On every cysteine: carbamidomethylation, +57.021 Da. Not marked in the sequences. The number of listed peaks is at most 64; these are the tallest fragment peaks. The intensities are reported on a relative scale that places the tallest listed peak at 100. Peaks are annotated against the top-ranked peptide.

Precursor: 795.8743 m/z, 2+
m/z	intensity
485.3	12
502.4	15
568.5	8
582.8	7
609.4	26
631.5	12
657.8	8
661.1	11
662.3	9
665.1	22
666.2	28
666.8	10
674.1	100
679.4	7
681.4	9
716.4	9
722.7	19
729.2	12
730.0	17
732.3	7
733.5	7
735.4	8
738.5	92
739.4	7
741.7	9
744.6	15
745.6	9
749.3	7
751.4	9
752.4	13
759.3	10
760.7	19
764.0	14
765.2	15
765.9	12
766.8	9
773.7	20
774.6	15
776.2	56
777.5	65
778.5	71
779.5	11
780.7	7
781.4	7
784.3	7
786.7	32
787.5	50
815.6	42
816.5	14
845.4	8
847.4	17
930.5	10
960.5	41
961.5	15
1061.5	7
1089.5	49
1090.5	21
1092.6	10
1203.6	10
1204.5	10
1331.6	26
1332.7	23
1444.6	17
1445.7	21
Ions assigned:
y4: 502.4
y5 +E: 631.5
y6 +L: 744.6
y7 +A: 815.6
y8 +D: 930.5
y10++ +RM: 609.4
y11++ +E: 674.1
y12++ +E: 738.5
b7: 847.4
b8 +L: 960.5
b9 +E: 1089.5
b10 +N: 1203.6
b11 +Q: 1331.6
b12 +L: 1444.6
b6-NH3: 759.3
precursor-H2O++: 786.7
y6 iso1: 745.6
y7 iso1: 816.5
b8 iso1: 961.5
b9 iso1: 1090.5
b11 iso1: 1332.7
Potential peptides:
1. DEERMDALENQLK | secure
Modified residues: none
Error: -0.9 ppm
Explained intensity: 46%
Measured neutral mass: 1589.734 Da
Cleavage: one end was not made by the enzyme
Stretches of unproven order: R4-M5

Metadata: Proteolytic enzyme: trypsin. Instrument used: LTQ Orbitrap Elite. The fragment scans are low resolution (about ±0.5 m/z).